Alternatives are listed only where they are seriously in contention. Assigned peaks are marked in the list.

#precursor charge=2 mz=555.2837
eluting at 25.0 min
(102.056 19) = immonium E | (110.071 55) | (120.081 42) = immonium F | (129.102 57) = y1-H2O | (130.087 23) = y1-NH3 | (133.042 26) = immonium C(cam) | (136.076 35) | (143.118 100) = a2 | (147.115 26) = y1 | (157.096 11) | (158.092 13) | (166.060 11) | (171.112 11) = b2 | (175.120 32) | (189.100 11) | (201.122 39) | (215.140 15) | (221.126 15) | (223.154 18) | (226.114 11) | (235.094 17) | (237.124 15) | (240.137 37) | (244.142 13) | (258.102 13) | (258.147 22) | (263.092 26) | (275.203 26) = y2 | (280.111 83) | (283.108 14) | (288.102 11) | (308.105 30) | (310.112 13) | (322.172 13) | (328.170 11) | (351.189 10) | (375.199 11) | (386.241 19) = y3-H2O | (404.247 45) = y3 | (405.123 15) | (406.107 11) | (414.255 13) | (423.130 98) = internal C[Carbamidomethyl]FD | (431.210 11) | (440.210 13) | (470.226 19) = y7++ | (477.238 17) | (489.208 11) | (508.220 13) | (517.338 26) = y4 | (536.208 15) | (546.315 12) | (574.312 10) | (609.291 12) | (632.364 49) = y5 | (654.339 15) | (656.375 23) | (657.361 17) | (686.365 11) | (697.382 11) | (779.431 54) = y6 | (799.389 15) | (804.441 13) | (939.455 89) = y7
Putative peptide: GIC[Carbamidomethyl]FDIEKK (confidence 99%)
Monoisotopic mass: 1108.5587 Da
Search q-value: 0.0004
Source protein: Hyaluronidase (SPAM1, G1T1B3)
Residues: 235-243
Taxon: Oryctolagus cuniculus
Precursor neutral mass: 1108.553 Da
Residues whose order the peaks leave open: G1-I2

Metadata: The origin of the sample is Oryctolagus cuniculus cuniculus. Recorded for this sample: strain: paternal line R; material: spermatozoa. Proteins were cut into peptides with trypsin. Analysis was carried out on TripleTOF 5600.